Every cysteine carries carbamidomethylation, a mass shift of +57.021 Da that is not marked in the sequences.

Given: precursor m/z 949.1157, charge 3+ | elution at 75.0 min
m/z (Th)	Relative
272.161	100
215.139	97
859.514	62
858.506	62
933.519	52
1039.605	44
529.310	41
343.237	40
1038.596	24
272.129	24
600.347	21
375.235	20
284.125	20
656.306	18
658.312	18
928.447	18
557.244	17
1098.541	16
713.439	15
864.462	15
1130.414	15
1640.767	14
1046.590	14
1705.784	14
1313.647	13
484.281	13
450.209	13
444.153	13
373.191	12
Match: TLGVDPADCLVFEDSGAGIQAAHAAGM(+15.99)R, high, 90%
PTMs: oxidation on M27
Formula: C119H189N35O42S2
Theoretical neutral mass: 2844.3171 Da
Precursor error: +2.9 ppm
Backbone bonds with an ion: 7 of 27
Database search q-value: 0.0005
Neutral mass: 2844.325 Da
Residues the ladder does not order: T1-L2, V4-D14, S15-A17, G18-I19, Q20-A22, H23-A24, A25-R28
Fragment assignments:
272.161,b3
215.139,b2
284.125,internal DPA
656.306,internal PADCLV
658.312,y6
928.447,y9
557.244,internal PADCL
1098.541,y11
1313.647,y14
450.209,y4
444.153,internal PADC
373.191,internal CLV

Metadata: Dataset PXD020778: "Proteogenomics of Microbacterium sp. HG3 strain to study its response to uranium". The sample derives from Microbacterium sp. Experimental condition: strain: HG3. Enzymatic digestion was performed using trypsin. The instrument in this experiment was Q Exactive HF.